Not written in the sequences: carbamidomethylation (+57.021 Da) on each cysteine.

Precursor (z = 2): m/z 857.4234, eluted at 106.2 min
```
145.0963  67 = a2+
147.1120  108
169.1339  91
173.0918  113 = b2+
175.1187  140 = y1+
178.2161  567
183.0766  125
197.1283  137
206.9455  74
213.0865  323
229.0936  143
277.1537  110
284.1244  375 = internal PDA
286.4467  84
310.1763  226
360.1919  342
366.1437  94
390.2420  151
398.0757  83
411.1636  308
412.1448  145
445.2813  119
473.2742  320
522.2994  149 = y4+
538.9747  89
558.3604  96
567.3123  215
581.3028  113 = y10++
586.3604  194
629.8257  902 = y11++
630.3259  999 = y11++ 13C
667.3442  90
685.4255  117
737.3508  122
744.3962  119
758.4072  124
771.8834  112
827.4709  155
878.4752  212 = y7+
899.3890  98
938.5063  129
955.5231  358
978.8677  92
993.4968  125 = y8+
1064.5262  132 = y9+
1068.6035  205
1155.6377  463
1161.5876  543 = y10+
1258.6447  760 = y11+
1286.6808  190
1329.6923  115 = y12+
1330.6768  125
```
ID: ATPDAPPADLQDFLSR
Probability: 99%
PTMs: none
Elemental formula: C75H116N20O26
Monoisotopic mass: 1712.8370 Da
Share of listed intensity explained: 42%
Protein: DnaJ homolog subfamily C member 14 (DNAJC14, Q6Y2X3)
Residues: 634-649
Measured neutral mass: 1712.832 Da
Another precursor seems to contribute: EAGGNMSIQFLGTVYK (2+), giving 147.11 is y1+, 310.18 is y2+, 567.31 is y5+, 827.47 is y7+, 955.52 is y8+, 1068.60 is y9+, 1155.64 is y10+, 1286.68 is y11+

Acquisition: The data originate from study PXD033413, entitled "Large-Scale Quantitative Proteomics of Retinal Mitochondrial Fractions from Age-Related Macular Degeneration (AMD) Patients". organism=Homo sapiens. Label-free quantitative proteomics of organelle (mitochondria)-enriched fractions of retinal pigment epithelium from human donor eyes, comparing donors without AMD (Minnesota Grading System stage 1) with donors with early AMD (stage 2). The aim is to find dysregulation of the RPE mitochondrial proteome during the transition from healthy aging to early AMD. The sample: material: retinal pigment epithelium, organelle-enriched fraction; clinical group: no AMD (Minnesota Grading System stage 1). Protein cleavage by trypsin. Source instrument: Orbitrap Fusion Lumos.